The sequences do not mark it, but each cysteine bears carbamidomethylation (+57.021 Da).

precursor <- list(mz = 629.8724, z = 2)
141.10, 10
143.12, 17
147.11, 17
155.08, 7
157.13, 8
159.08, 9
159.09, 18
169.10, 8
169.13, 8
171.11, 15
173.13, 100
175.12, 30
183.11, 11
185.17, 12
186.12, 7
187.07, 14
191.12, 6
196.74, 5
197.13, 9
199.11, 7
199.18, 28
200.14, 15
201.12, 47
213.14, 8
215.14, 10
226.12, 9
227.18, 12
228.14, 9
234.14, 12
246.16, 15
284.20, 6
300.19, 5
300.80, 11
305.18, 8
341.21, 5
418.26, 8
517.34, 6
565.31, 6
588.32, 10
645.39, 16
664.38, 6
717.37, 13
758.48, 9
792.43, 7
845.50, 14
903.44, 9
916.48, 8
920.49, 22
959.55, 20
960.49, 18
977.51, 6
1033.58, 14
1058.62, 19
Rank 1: SIVNSIQVLASK
Assignment confidence: very strong
Close rivals: none in contention
Modifications: none | Molecular formula: C55H99N15O18 | Error: +0.8 ppm | Matched intensity: 45% | Bonds covered: 10 of 11 | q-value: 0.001 | Observed mass: 1257.730 Da | Order not shown by the fragments: S1-I2
Fragment assignments: 147.11 y_1, 159.08 internal AS, 173.13 a_2, 183.11 b_2-H2O, 200.14 internal QV-CO, 201.12 b_2, 228.14 internal QV, 234.14 y_2, 284.20 internal VLA, 300.19 b_3, 305.18 y_3, 418.26 y_4, 517.34 y_5, 645.39 y_6, 758.48 y_7, 845.50 y_8, 959.55 y_9, 1058.62 y_10

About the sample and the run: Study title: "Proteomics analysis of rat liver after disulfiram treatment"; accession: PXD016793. Organism of origin: Rattus norvegicus. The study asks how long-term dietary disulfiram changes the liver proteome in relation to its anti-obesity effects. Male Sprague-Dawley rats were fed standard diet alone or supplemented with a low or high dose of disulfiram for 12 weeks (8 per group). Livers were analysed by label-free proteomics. The proteins were cleaved with trypsin. The peptide ions were fragmented by HCD; the mass spectrometer was Q Exactive.